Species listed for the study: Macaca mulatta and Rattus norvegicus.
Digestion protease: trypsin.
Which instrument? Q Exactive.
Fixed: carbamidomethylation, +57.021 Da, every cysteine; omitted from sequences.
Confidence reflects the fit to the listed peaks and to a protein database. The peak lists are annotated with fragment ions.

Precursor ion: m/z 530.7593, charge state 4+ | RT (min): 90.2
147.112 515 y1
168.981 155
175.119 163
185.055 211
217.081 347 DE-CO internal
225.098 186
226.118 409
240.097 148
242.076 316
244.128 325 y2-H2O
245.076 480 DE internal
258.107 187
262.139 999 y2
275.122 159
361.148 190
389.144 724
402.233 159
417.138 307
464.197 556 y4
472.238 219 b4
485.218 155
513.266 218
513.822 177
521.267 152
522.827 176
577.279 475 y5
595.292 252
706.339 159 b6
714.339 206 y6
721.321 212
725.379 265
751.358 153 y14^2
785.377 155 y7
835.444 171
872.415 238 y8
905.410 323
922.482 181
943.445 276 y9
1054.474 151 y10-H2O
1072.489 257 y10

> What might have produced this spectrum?
VKDEFSVDKEASAHISDDK
Conf.: 99%
Runners-up: none